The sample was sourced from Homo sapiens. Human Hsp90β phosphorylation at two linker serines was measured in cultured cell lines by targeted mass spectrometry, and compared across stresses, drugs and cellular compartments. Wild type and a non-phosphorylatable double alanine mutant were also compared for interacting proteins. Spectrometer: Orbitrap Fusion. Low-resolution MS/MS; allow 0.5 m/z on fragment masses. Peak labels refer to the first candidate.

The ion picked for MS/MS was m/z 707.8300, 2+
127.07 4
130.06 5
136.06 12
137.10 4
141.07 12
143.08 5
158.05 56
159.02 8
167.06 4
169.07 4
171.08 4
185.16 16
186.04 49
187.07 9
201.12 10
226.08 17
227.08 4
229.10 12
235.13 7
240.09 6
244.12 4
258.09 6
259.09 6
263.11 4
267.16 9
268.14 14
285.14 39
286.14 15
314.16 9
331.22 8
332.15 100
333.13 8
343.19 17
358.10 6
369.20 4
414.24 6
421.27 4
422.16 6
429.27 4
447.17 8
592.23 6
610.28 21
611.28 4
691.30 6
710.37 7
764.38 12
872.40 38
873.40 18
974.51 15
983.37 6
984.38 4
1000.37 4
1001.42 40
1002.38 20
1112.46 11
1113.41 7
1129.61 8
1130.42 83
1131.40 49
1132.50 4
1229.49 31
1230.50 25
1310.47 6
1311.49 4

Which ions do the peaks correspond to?
136.06 is imm. Y | 158.05 is a2 | 167.06 is y1-H2O | 169.07 is b2-NH3 | 185.16 is y1 | 186.04 is b2 | 267.16 is b3-H2O | 268.14 is b3-NH3 | 285.14 is b3 | 314.16 is y2-H2O | 332.15 is y2 | 414.24 is b4 | 429.27 is y3-H2O | 447.17 is y3 | 592.23 is y4-H2O | 610.28 is y4 | 611.28 is y4 13C | 691.30 is y5-H2O | 872.40 is y6 | 873.40 is y6 13C | 983.37 is y7-H2O | 1001.42 is y7 | 1002.38 is y7 13C | 1112.46 is y8-H2O | 1130.42 is y8 | 1131.40 is y8 13C | 1229.49 is y9 | 1230.50 is b10

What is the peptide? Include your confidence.
NAVEEYVYDFR(+10), probability 0.99

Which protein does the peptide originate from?
Heat shock 70 kDa protein 4L (HSPA4L, O95757), residues 622 to 632.

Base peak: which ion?
For m/z 332.15, the assignment is y2: the last 2 residues (FR), charge 1+.